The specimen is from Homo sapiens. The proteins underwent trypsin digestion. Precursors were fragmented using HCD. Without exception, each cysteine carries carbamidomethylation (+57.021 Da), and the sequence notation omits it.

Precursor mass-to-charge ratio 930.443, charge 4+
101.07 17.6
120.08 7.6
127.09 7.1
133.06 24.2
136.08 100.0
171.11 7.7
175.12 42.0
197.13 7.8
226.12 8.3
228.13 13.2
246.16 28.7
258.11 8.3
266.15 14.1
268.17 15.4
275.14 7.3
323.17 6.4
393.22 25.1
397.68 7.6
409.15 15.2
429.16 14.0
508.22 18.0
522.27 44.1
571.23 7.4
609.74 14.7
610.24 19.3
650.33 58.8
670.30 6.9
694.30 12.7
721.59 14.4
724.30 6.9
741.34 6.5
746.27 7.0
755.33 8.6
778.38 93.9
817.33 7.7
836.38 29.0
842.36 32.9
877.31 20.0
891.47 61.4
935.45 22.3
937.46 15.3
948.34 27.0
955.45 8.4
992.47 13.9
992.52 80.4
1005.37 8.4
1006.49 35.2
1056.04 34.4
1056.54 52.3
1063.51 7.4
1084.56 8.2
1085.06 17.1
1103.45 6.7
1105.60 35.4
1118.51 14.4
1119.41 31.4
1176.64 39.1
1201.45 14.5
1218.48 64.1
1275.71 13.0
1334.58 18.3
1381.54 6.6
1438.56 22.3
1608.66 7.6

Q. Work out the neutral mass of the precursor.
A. 3717.743 Da, found by subtracting 1.00728 from the m/z and multiplying the difference by 4.

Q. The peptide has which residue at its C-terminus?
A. Arginine, i.e. R.

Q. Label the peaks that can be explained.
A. 175.12 y1, 246.16 y2, 393.22 y3, 522.27 y4, 650.33 y5, 778.38 y6, 891.47 y7, 992.52 y8, 1105.60 y9, 1176.64 y10, 1275.71 y11, 1056.04 y20²⁺, 1084.56 y21²⁺, 746.27 b6, 877.31 b7, 948.34 b8, 1005.37 b9, 1119.41 b10, 1218.48 b11, 1381.54 b12, 1438.56 b13, 1608.66 b15, 1201.45 b11-NH3, 171.11 int(GL), 226.12 int(PQ), 228.13 int(GLG), 258.11 int(QE), 266.15 int(PPA), 268.17 int(LGP), 323.17 int(GPPA), 429.16 int(PESD), 571.23 int(PESDAA), 101.07 imm(Q), 120.08 imm(F), 136.08 imm(Y), 1056.54 y20²⁺ M+1, 1085.06 y21²⁺ M+1

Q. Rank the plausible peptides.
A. DPQEEM(ox)MAGNVYGLGPPAPESDAAVALTLQQEFAR (0.90); or DPQEEMM(ox)AGNVYGLGPPAPESDAAVALTLQQEFAR (0.05)
Too few site-determining ions to place the modification firmly.

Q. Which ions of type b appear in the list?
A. b6, b7, b8, b9, b10, b11, b12, b13 and b15.

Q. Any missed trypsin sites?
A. There are none.

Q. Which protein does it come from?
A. Structure-specific endonuclease subunit SLX4 (SLX4, Q8IY92), residues 244 to 278.

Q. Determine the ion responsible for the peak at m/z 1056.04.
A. m/z 1056.04 is labelled y20²⁺, which refers to the last 20 residues (PPAPESDAAVALTLQQEFAR), charge 2+.